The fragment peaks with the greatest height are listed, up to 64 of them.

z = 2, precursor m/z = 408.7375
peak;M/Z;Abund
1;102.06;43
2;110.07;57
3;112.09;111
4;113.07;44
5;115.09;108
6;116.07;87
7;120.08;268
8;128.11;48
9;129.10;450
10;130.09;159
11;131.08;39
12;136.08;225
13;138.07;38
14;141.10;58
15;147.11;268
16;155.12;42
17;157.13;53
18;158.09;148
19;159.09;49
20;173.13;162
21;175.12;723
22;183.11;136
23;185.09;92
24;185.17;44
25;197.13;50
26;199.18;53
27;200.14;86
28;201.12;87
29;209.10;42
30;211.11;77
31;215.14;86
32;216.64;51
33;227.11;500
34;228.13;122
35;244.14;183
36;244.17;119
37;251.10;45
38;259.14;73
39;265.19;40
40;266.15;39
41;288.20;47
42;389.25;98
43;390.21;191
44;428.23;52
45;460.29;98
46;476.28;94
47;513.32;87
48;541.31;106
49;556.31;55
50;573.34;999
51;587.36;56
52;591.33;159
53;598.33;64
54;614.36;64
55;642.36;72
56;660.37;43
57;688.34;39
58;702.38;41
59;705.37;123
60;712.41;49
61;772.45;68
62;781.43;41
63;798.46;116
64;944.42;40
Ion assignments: 112.09 (imm. R-17), 158.09 (y1-17), 175.12 (y1), 227.11 (b2-17), 244.14 (b2), 288.20 (y2), 389.25 (y3), 428.23 (b4), 476.28 (y4), 556.31 (y5-17), 573.34 (y5), 614.36 (a6), 642.36 (b6), 712.41 (y6-17)
Matches:
1. SRPSTLR [0.99]
Monoisotopic mass: 815.4613 Da
Error: -1.1 ppm
Explained intensity: 40%
Bond coverage: 5 of 6
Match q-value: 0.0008
Source protein: Protein PRRC2C (PRRC2C, Q9Y520)
Protein positions: 1360-1366
Protein's organism: Homo sapiens
Measured neutral mass: 815.460 Da
Termini: one end was not made by the enzyme
Residues whose order the peaks leave open: S1-R2

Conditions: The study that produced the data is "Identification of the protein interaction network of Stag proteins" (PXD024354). Organism of origin: Homo sapiens. The study maps chromatin-bound STAG1 (SA1) interaction partners in HCT116 cells with and without acute auxin-induced RAD21 (cohesin) degradation. SA1 immunoprecipitations from untreated, auxin-treated, control siRNA and SA1 siRNA cells, plus IgG mock pulldowns, were compared by label-free quantification in three biological replicates. Recorded for this sample: strain: HCT116 RAD21-mAID-mClover OsTIR1; material: chromatin-bound protein immunoprecipitate. Cleaved with trypsin. The spectra were recorded on Q Exactive. Fragment peaks have been charge-reduced to 1+ wherever their charge could be determined.